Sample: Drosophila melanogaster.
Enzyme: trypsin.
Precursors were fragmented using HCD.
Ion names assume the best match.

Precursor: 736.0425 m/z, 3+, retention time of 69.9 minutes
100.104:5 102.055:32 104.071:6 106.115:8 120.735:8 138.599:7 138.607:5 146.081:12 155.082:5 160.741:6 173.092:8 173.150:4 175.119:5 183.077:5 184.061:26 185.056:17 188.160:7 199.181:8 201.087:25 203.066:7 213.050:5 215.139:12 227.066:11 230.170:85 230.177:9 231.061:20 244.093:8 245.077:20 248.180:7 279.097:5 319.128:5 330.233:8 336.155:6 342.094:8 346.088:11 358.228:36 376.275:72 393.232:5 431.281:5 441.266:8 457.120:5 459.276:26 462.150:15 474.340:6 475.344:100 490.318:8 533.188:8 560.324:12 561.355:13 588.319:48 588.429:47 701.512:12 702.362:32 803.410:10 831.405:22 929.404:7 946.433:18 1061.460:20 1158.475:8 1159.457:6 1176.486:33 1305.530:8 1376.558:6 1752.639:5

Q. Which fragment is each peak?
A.
m/z 376.275: y1+ +K(+229.16)
m/z 475.344: y2+ +V
m/z 588.429: y3+ +I
m/z 701.512: y4+ +I
m/z 358.228: b1+ +(+229.16)-Q
m/z 459.276: b2+ +T
m/z 588.319: b3+ +E
m/z 702.362: b4+ +N
m/z 831.405: b5+ +E
m/z 946.433: b6+ +D
m/z 1061.460: b7+ +D
m/z 1176.486: b8+ +D
m/z 1305.530: b9+ +E
m/z 1376.558: b10+ +A
m/z 441.266: b2-H2O+
m/z 929.404: b6-NH3+
m/z 1158.475: b8-H2O+
m/z 1159.457: b8-NH3+
m/z 330.233: a1+
m/z 431.281: a2+
m/z 560.324: a3+
m/z 803.410: a5+
m/z 173.092: EA-CO internal
m/z 183.077: EA-H2O internal
m/z 201.087: EA internal
m/z 203.066: DD-CO internal
m/z 227.066: ED-H2O internal
m/z 231.061: DD internal
m/z 244.093: EN internal
m/z 245.077: ED internal
m/z 346.088: DDD internal
m/z 102.055: imm(E)
m/z 230.170: whole tag

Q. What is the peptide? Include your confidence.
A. {"(+229.16)-QTENEDDDEAEIIVK(+229.16)": "firm"}